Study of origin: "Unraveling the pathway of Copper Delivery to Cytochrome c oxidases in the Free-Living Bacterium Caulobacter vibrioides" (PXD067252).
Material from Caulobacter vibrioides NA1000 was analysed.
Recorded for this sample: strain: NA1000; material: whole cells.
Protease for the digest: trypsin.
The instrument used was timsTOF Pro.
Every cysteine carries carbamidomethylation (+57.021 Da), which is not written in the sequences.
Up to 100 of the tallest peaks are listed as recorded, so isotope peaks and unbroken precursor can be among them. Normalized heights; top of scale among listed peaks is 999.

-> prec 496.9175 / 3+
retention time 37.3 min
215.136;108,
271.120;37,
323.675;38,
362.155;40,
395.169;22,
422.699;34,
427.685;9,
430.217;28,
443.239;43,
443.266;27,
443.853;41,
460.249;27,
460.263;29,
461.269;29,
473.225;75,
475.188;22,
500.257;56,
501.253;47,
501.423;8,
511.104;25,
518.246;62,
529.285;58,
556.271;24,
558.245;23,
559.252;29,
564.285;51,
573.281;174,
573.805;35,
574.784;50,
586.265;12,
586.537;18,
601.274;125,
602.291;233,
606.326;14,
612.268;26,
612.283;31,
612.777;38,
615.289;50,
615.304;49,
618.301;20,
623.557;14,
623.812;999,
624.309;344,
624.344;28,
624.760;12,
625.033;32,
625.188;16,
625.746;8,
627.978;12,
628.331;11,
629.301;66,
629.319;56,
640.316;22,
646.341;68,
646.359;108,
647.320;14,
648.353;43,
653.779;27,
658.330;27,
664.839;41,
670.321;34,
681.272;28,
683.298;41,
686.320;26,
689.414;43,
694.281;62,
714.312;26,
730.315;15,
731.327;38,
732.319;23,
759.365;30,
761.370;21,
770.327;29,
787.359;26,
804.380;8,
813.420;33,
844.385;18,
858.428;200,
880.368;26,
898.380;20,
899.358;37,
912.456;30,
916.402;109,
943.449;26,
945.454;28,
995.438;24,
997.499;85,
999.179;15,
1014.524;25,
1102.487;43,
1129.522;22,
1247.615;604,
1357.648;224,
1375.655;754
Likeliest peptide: LETMRPDWWVR
Probability correct: 99%
Mods: none; Mass error: -2.5 ppm; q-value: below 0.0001; Protein: 4-diphosphocytidyl-2-C-methyl-D-erythritol kinase (ispE, B8H510); Organism: Caulobacter vibrioides; Measured neutral mass: 1487.731 Da
Ions assigned:
a2+	215.136
y4++	323.675
y3-NH3+	443.239
y3+	460.263
y8-H2O++	564.285
y8++	573.281
y9-NH3++	615.304
y9++	623.812
y9++ isotope	624.309
y4-H2O+	628.331
y4-NH3+	629.319
y4+	646.341
y5+	761.370
y6+	858.428
y7-NH3+	997.499
y7+	1014.524
y10-H2O+	1357.648
y10+	1375.655